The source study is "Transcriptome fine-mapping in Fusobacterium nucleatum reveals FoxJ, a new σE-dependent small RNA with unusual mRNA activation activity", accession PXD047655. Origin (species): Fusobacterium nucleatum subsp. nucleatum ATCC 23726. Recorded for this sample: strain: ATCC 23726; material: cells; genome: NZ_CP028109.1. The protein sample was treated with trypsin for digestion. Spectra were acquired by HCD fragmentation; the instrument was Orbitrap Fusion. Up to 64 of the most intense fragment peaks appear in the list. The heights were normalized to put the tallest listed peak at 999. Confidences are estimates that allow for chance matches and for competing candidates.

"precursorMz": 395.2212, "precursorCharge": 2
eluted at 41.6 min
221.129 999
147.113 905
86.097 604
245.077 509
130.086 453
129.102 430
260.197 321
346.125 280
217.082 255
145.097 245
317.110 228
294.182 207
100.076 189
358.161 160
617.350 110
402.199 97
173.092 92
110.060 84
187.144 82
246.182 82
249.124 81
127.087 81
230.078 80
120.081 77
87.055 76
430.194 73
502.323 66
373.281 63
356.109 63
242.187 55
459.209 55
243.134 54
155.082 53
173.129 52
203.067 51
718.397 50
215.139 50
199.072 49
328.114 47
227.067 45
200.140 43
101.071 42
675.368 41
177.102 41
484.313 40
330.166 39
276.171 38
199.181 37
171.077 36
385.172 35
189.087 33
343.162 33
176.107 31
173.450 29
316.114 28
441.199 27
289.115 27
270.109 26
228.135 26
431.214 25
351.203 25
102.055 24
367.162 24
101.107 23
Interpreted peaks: 147.113: y(1); 260.197: y(2); 373.281: y(3); 502.323: y(4); 617.350: y(5); 718.397: y(6); 173.092: b(2); 129.102: y(1)-H2O; 130.086: y(1)-NH3; 242.187: y(2)-H2O; 484.313: y(4)-H2O; 155.082: b(2)-H2O; 270.109: b(3)-H2O; 145.097: a(2); 328.114: internal-TDE-H2O; 346.125: internal-TDE; 358.161: internal-DEI; 459.209: internal-TDEI; 86.097: immonium L/I; 101.107: immonium K; 102.055: immonium E
Possible sequences:
1. ATDEILK [98%]
Modified residues: none; Elemental formula: C34H60N8O13; Calculated mass: 788.4280 Da; Mass error: -0.2 ppm; Share of listed intensity explained: 49%; Backbone bonds with an ion: 6 of 6; Residues the ladder does not order: none